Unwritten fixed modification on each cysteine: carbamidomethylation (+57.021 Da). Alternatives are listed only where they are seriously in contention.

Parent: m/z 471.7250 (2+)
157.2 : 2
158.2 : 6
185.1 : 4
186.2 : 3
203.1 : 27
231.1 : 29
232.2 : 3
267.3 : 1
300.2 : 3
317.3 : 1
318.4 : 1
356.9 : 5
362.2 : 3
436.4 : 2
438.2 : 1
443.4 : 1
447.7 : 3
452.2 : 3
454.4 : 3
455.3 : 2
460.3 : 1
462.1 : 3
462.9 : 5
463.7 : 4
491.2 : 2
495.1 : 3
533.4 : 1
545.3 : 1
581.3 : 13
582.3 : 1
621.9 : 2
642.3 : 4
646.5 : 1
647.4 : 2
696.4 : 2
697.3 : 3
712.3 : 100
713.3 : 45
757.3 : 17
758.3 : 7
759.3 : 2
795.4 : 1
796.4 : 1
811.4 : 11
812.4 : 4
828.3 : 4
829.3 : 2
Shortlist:
1) MVMESFAK, probability 99%
Modified residues: none | Theoretical neutral mass: 941.4351 Da | Mass error: +0.4 ppm | Bond coverage: 4 of 7
Ions assigned:
m/z 203.1: a2
m/z 231.1: b2
m/z 362.2: b3
m/z 452.2: y4
m/z 491.2: b4
m/z 581.3: y5
m/z 582.3: y5 13C
m/z 697.3: a6
m/z 712.3: y6
m/z 713.3: y6 13C
m/z 811.4: y7
m/z 812.4: y7 13C

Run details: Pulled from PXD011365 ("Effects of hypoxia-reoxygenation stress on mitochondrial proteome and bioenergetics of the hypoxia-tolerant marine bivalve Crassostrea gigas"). Source organism: Magallana gigas. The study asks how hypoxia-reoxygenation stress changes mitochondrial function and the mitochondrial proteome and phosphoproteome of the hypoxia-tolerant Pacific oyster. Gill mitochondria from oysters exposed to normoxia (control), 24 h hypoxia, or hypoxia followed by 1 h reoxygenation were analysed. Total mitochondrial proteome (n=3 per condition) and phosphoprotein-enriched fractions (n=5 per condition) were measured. Recorded for this sample: material: gill mitochondria; extract: phosphoprotein-enriched mitochondrial proteins. Cleaved with trypsin. The fragment scans are low resolution (about ±0.5 m/z).